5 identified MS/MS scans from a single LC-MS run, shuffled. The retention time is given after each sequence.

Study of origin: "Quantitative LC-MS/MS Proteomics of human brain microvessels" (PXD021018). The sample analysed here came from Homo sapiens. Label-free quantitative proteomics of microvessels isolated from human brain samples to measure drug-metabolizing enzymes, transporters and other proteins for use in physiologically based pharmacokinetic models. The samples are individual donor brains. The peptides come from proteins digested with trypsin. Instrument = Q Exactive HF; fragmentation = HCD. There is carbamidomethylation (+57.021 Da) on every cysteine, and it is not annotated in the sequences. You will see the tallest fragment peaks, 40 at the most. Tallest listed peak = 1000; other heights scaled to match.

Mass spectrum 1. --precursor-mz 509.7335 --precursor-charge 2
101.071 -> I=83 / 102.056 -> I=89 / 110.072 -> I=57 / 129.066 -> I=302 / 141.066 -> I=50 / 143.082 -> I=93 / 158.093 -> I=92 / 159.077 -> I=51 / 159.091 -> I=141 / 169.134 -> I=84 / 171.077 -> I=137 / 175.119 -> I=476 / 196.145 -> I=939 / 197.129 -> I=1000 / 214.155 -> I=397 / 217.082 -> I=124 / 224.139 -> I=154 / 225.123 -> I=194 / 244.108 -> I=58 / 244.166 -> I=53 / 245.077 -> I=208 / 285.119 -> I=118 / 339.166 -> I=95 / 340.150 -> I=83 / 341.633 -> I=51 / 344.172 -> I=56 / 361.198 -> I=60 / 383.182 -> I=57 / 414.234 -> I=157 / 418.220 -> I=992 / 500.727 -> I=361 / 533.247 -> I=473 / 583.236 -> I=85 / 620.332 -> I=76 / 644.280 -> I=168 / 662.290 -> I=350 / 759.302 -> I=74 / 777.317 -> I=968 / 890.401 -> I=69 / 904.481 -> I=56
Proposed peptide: QIDEDGWR - very high
Fragment ions:
101.071 -> I=83 "a1" / 102.056 -> I=89 "immonium E" / 110.072 -> I=57 "none" / 129.066 -> I=302 "none" / 141.066 -> I=50 "none" / 143.082 -> I=93 "none" / 158.093 -> I=92 "y1-NH3" / 159.077 -> I=51 "none" / 159.091 -> I=141 "immonium W" / 169.134 -> I=84 "none" / 171.077 -> I=137 "none" / 175.119 -> I=476 "y1" / 196.145 -> I=939 "none" / 197.129 -> I=1000 "none" / 214.155 -> I=397 "a2" / 217.082 -> I=124 "internal-DE-CO" / 224.139 -> I=154 "b2-H2O" / 225.123 -> I=194 "b2-NH3" / 244.108 -> I=58 "internal-GW" / 244.166 -> I=53 "none" / 245.077 -> I=208 "internal-DE" / 285.119 -> I=118 "none" / 339.166 -> I=95 "b3-H2O" / 340.150 -> I=83 "b3-NH3" / 341.633 -> I=51 "none" / 344.172 -> I=56 "y2-NH3" / 361.198 -> I=60 "y2" / 383.182 -> I=57 "none" / 414.234 -> I=157 "none" / 418.220 -> I=992 "y3" / 500.727 -> I=361 "prec-H2O²⁺" / 533.247 -> I=473 "y4" / 583.236 -> I=85 "b5-H2O" / 620.332 -> I=76 "none" / 644.280 -> I=168 "y5-H2O" / 662.290 -> I=350 "y5" / 759.302 -> I=74 "y6-H2O" / 777.317 -> I=968 "y6" / 890.401 -> I=69 "y7" / 904.481 -> I=56 "none"
Eluted at 30.8 min

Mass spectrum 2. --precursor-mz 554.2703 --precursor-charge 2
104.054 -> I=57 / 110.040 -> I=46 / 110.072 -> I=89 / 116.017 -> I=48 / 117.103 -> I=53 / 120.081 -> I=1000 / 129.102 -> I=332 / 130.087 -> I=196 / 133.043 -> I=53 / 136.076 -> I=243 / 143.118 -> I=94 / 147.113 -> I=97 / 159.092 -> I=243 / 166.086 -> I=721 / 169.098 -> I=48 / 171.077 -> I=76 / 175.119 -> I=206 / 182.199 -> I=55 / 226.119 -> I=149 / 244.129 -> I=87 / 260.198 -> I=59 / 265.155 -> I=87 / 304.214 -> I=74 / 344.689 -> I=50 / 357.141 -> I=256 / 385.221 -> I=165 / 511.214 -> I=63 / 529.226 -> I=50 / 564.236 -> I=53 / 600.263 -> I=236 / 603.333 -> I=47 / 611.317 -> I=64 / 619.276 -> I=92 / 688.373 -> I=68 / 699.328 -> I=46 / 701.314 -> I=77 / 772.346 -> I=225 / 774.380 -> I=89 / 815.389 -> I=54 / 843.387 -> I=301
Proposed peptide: DKPSGDTAAVF - very high
Fragment ions:
104.054 -> I=57 "none" / 110.040 -> I=46 "none" / 110.072 -> I=89 "none" / 116.017 -> I=48 "none" / 117.103 -> I=53 "none" / 120.081 -> I=1000 "immonium F" / 129.102 -> I=332 "none" / 130.087 -> I=196 "none" / 133.043 -> I=53 "none" / 136.076 -> I=243 "none" / 143.118 -> I=94 "none" / 147.113 -> I=97 "none" / 159.092 -> I=243 "none" / 166.086 -> I=721 "y1" / 169.098 -> I=48 "none" / 171.077 -> I=76 "none" / 175.119 -> I=206 "none" / 182.199 -> I=55 "none" / 226.119 -> I=149 "b2-H2O" / 244.129 -> I=87 "b2" / 260.198 -> I=59 "none" / 265.155 -> I=87 "y2" / 304.214 -> I=74 "none" / 344.689 -> I=50 "none" / 357.141 -> I=256 "internal-PSGD" / 385.221 -> I=165 "none" / 511.214 -> I=63 "none" / 529.226 -> I=50 "internal-PSGDTA" / 564.236 -> I=53 "none" / 600.263 -> I=236 "b6" / 603.333 -> I=47 "none" / 611.317 -> I=64 "none" / 619.276 -> I=92 "none" / 688.373 -> I=68 "none" / 699.328 -> I=46 "none" / 701.314 -> I=77 "b7" / 772.346 -> I=225 "b8" / 774.380 -> I=89 "none" / 815.389 -> I=54 "a9" / 843.387 -> I=301 "b9"
Eluted at 35.7 min

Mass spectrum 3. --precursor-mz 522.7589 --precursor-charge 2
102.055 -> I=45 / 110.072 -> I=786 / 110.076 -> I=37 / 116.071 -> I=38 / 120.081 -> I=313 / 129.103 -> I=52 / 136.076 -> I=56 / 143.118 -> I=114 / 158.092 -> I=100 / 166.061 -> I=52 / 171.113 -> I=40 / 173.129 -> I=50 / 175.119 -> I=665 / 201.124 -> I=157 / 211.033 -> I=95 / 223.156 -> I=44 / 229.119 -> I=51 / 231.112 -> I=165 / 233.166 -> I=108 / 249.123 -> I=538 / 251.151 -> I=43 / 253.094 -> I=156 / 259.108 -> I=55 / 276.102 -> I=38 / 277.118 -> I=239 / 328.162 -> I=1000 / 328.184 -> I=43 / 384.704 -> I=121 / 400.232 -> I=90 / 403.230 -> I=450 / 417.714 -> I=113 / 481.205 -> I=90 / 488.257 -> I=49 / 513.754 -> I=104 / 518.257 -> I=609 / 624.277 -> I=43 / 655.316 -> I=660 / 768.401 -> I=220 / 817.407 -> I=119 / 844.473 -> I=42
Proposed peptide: EFIHDIDR - very high
Fragment ions:
102.055 -> I=45 "a1" / 110.072 -> I=786 "immonium H" / 110.076 -> I=37 "none" / 116.071 -> I=38 "none" / 120.081 -> I=313 "immonium F" / 129.103 -> I=52 "none" / 136.076 -> I=56 "none" / 143.118 -> I=114 "none" / 158.092 -> I=100 "y1-NH3" / 166.061 -> I=52 "none" / 171.113 -> I=40 "none" / 173.129 -> I=50 "none" / 175.119 -> I=665 "y1" / 201.124 -> I=157 "internal-DI-CO" / 211.033 -> I=95 "none" / 223.156 -> I=44 "internal-IH-CO" / 229.119 -> I=51 "internal-DI" / 231.112 -> I=165 "none" / 233.166 -> I=108 "none" / 249.123 -> I=538 "a2" / 251.151 -> I=43 "internal-IH" / 253.094 -> I=156 "internal-HD" / 259.108 -> I=55 "b2-H2O" / 276.102 -> I=38 "none" / 277.118 -> I=239 "b2" / 328.162 -> I=1000 "y5²⁺" / 328.184 -> I=43 "none" / 384.704 -> I=121 "y6²⁺" / 400.232 -> I=90 "none" / 403.230 -> I=450 "y3" / 417.714 -> I=113 "none" / 481.205 -> I=90 "internal-HDID" / 488.257 -> I=49 "none" / 513.754 -> I=104 "prec-H2O²⁺" / 518.257 -> I=609 "y4" / 624.277 -> I=43 "b5-H2O" / 655.316 -> I=660 "y5" / 768.401 -> I=220 "y6" / 817.407 -> I=119 "none" / 844.473 -> I=42 "none"
Eluted at 29.4 min

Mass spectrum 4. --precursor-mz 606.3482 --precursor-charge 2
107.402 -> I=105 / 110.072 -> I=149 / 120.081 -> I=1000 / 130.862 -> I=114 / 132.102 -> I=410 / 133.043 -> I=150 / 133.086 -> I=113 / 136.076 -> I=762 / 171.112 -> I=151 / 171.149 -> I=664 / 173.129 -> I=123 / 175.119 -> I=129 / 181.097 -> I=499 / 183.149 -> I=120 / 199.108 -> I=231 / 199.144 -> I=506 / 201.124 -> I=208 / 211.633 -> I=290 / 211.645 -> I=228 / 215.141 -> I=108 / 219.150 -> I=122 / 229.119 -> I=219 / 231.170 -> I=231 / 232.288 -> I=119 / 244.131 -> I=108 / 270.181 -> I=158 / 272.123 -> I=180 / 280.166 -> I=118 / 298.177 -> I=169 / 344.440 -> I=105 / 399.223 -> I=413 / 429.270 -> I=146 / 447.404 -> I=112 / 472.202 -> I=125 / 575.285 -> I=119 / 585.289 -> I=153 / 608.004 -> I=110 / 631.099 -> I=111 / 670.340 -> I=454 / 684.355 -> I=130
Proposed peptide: VVAEVGDIPTVL - very high
Fragment ions:
107.402 -> I=105 "none" / 110.072 -> I=149 "none" / 120.081 -> I=1000 "none" / 130.862 -> I=114 "none" / 132.102 -> I=410 "y1" / 133.043 -> I=150 "none" / 133.086 -> I=113 "none" / 136.076 -> I=762 "none" / 171.112 -> I=151 "none" / 171.149 -> I=664 "a2" / 173.129 -> I=123 "none" / 175.119 -> I=129 "none" / 181.097 -> I=499 "none" / 183.149 -> I=120 "none" / 199.108 -> I=231 "none" / 199.144 -> I=506 "b2" / 201.124 -> I=208 "none" / 211.633 -> I=290 "none" / 211.645 -> I=228 "none" / 215.141 -> I=108 "none" / 219.150 -> I=122 "none" / 229.119 -> I=219 "none" / 231.170 -> I=231 "y2" / 232.288 -> I=119 "none" / 244.131 -> I=108 "none" / 270.181 -> I=158 "b3" / 272.123 -> I=180 "internal-VGD" / 280.166 -> I=118 "internal-PTV-H2O" / 298.177 -> I=169 "internal-PTV" / 344.440 -> I=105 "none" / 399.223 -> I=413 "b4" / 429.270 -> I=146 "y4" / 447.404 -> I=112 "none" / 472.202 -> I=125 "none" / 575.285 -> I=119 "none" / 585.289 -> I=153 "none" / 608.004 -> I=110 "none" / 631.099 -> I=111 "none" / 670.340 -> I=454 "b7" / 684.355 -> I=130 "none"
Eluted at 150.6 min

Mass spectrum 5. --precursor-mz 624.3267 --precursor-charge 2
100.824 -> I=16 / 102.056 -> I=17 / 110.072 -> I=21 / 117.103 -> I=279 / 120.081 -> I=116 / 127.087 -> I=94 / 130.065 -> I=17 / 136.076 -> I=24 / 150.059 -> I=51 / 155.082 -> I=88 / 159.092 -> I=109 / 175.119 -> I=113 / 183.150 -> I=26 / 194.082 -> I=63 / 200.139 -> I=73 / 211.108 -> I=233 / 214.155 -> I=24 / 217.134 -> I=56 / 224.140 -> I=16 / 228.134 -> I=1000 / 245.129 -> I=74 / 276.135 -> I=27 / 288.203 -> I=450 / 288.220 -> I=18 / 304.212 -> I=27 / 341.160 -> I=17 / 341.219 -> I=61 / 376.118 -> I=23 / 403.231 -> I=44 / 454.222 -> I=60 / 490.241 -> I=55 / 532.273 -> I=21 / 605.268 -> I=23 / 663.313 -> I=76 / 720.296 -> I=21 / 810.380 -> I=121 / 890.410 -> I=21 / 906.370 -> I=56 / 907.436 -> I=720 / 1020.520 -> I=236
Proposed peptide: VQLPFMEDLR - very high
Fragment ions:
100.824 -> I=16 "none" / 102.056 -> I=17 "immonium E" / 110.072 -> I=21 "none" / 117.103 -> I=279 "none" / 120.081 -> I=116 "immonium F" / 127.087 -> I=94 "none" / 130.065 -> I=17 "none" / 136.076 -> I=24 "none" / 150.059 -> I=51 "none" / 155.082 -> I=88 "none" / 159.092 -> I=109 "none" / 175.119 -> I=113 "y1" / 183.150 -> I=26 "none" / 194.082 -> I=63 "none" / 200.139 -> I=73 "a2" / 211.108 -> I=233 "b2-NH3" / 214.155 -> I=24 "none" / 217.134 -> I=56 "internal-PF-CO" / 224.140 -> I=16 "none" / 228.134 -> I=1000 "b2" / 245.129 -> I=74 "internal-PF" / 276.135 -> I=27 "none" / 288.203 -> I=450 "y2" / 288.220 -> I=18 "none" / 304.212 -> I=27 "none" / 341.160 -> I=17 "none" / 341.219 -> I=61 "b3" / 376.118 -> I=23 "internal-MED" / 403.231 -> I=44 "y3" / 454.222 -> I=60 "y7²⁺" / 490.241 -> I=55 "none" / 532.273 -> I=21 "y4" / 605.268 -> I=23 "none" / 663.313 -> I=76 "y5" / 720.296 -> I=21 "none" / 810.380 -> I=121 "y6" / 890.410 -> I=21 "y7-NH3" / 906.370 -> I=56 "none" / 907.436 -> I=720 "y7" / 1020.520 -> I=236 "y8"
Eluted at 146.6 min